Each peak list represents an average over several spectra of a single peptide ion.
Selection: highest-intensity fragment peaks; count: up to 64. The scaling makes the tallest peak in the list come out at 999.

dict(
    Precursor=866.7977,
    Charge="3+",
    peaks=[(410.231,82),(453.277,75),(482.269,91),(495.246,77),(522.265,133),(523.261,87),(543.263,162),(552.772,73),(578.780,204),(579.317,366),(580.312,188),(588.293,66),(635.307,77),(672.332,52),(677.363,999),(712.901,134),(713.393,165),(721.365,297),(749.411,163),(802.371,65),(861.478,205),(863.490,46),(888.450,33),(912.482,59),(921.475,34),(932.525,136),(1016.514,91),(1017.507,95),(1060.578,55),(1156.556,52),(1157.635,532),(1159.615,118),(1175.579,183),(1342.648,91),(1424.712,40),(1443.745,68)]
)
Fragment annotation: {"580.312": "y6", "677.363": "y7 +P", "861.478": "y9 +IA", "932.525": "y10 +A", "1060.578": "y11 +Q", "1157.635": "y12 +P", "579.317": "y12^2", "712.901": "y15^2 +PAV", "522.265": "b7", "888.450": "b11", "1016.514": "b12 +Q", "1342.648": "b16", "1156.556": "b14-H2O", "1424.712": "b17-NH3", "410.231": "internal PQAI", "495.246": "internal PTPAQ", "523.261": "b7 13C", "713.393": "y15^2 13C", "1017.507": "b12 13C"}
Leading candidate: PAAGGPAPTPAQSAPAVPQAIAPPPGPGR (confidence 0.90)
Modifications: none; Matched intensity: 66%; Residues the ladder does not order: P1-A7, P8-A11, S13-A14, P15-A16, I21-A22, P24-R29

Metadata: The specimen is from Zea mays. For these spectra the fragmentation method was CID.